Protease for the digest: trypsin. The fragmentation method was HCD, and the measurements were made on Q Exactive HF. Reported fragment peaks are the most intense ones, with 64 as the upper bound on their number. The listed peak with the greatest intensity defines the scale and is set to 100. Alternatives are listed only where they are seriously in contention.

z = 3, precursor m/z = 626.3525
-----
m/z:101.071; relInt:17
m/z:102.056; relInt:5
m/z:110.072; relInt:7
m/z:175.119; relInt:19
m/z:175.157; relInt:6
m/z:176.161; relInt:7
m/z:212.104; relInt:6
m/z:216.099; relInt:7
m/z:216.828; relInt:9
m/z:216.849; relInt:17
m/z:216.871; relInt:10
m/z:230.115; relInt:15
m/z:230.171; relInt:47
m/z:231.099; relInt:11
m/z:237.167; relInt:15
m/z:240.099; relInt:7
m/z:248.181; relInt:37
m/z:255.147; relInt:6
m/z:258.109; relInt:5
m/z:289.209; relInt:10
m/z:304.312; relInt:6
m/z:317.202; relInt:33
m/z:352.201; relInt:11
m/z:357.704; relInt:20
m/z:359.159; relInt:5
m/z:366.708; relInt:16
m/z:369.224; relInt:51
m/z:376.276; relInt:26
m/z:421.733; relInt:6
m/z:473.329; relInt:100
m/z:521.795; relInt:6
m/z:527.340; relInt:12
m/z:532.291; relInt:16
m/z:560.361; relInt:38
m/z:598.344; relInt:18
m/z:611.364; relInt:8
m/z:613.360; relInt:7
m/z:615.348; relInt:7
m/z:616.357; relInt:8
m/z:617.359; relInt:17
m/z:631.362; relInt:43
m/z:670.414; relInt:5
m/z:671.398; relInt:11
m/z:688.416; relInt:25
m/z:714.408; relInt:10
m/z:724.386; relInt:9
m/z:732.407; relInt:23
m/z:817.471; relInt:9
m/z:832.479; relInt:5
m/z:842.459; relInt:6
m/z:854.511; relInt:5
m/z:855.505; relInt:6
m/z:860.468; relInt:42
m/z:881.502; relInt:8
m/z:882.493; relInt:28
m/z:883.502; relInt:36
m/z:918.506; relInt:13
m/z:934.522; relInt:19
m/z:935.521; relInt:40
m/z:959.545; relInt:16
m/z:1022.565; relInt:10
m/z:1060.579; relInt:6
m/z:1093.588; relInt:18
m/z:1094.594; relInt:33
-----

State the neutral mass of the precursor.
1876.036 Da, i.e. (m/z − 1.00728) × 3.

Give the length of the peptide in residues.
Length: 13 residues.

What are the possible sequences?
1. [+229.1629]-QSSVTQVTEQSPK[+229.1629]: good, 90%
2. [+229.1629]-SQSVTQVTEQSPK[+229.1629]: speculative, 10%

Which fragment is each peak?
101.071 -> immonium Q, 102.056 -> immonium E, 230.171 -> intact tag, 237.167 -> y2(2+), 359.159 -> internal-TEQ, 376.276 -> y1, 473.329 -> y2, 532.291 -> b3, 560.361 -> y3, 613.360 -> b4-H2O, 631.362 -> b4, 670.414 -> y4-H2O, 671.398 -> y4-NH3, 688.416 -> y4, 714.408 -> b5-H2O, 732.407 -> b5, 817.471 -> y5, 842.459 -> b6-H2O, 860.468 -> b6, 918.506 -> y6, 959.545 -> b7, 1060.579 -> b8

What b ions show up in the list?
b3, b4, b5, b6, b7 and b8.

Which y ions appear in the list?
y1, y2, y3, y4, y5 and y6.